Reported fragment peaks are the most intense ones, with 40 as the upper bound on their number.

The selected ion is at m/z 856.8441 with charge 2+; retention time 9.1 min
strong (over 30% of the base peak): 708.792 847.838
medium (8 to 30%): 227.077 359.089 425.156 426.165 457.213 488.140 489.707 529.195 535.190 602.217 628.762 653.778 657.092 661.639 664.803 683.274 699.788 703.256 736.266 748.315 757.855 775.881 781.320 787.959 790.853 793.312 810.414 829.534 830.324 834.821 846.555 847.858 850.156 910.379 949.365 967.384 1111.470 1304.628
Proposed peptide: EYDGHTTYPSHQYD
ID confidence: good
Other possibilities: nothing close
Modified residues: none | Elemental formula: C75H97N19O28 | Monoisotopic mass: 1711.6750 Da | Explained intensity: 39% | Cleavages seen: 4 of 13 | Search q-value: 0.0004 | Neutral mass: 1711.674 Da | Order taken from the database: E1-H5, T7-Y8, P9-Q12, Y13-D14
Peak assignments: y_9 (1111.470), b_5 (602.217), b_6 (703.256), b_8 (967.384), b_12(2+) (708.792), b_8-H2O (949.365), b_12-H2O(2+) (699.788), b_13-H2O(2+) (781.320), p-H2O(2+) (847.838)

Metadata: The sample was prepared from Mus musculus. Experimental condition: material: liver; extract: endogenous peptide extract. The analysis was done without digesting the sample with a protease. Instrument | timsTOF HT.